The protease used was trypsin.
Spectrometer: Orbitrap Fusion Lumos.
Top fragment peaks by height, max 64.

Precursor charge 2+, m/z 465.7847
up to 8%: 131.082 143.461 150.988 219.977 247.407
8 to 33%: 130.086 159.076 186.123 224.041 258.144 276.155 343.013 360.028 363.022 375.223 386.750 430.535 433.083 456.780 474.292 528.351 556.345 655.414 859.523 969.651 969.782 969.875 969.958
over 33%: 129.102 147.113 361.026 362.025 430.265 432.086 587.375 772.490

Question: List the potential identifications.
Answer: ASGKLVVEK (0.99)

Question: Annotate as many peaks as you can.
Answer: [(147.113, "y1"), (276.155, "y2"), (375.223, "y3"), (474.292, "y4"), (587.375, "y5"), (772.490, "y7"), (386.750, "y7^2+"), (859.523, "y8"), (430.265, "y8^2+"), (159.076, "b2"), (556.345, "b6"), (655.414, "b7"), (129.102, "y1-H2O"), (130.086, "y1-NH3"), (258.144, "y2-H2O"), (131.082, "a2"), (528.351, "a6"), (456.780, "precursor-H2O^2+"), (186.123, "int. GK")]

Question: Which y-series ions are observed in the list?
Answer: y1, y2, y3, y4, y5, y7 and y8.

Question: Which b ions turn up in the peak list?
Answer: b2, b6 and b7.